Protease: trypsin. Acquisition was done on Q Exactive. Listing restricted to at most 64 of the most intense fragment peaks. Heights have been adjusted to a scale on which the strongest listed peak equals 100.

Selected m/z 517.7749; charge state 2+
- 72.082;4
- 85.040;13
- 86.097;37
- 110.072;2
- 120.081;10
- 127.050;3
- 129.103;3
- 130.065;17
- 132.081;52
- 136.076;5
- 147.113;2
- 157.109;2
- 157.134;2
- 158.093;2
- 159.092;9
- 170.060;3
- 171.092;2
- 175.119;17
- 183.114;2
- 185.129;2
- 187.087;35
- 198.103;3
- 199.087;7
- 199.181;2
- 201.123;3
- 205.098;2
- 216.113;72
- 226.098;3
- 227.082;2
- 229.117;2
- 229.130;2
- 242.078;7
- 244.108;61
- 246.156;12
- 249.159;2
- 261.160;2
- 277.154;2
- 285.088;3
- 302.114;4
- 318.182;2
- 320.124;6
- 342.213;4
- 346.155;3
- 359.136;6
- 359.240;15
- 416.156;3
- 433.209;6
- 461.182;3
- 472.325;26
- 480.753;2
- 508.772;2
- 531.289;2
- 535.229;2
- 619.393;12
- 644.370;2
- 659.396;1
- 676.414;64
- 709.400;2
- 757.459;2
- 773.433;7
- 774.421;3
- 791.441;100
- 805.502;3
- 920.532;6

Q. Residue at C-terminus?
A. Arginine, R.

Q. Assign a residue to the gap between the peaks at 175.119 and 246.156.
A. A gap of 71.037 fits alanine (A), residue mass 71.037.

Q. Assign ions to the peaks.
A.
y1 +R	175.119
y2 +A	246.156
y3 +I	359.240
y4 +L	472.325
y5 +F	619.393
y6 +G	676.414
y7 +D	791.441
b2 +GW	244.108
b3 +D	359.136
b4 +G	416.156
y1-H2O	157.109
y1-NH3	158.093
y2-NH3	229.130
y3-NH3	342.213
y7-H2O	773.433
y7-NH3	774.421
y8-NH3++	480.753
b2-H2O	226.098
a2	216.113
prec-H2O++	508.772
internal IA-CO	157.134
internal IA	185.129
internal GF	205.098
internal FL	261.160
internal WD	302.114
internal GFL	318.182
internal DGF	320.124
internal DGFL	433.209
imm. L/I	86.097
imm. F	120.081
imm. W	159.092

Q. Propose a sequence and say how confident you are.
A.
1) GWDGFLIAR [very high, 99%]

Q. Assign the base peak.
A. Ion y7 is the peak at m/z 791.441: the last 7 residues (DGFLIAR), charge 1+.

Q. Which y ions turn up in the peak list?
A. y1, y2, y3, y4, y5, y6 and y7.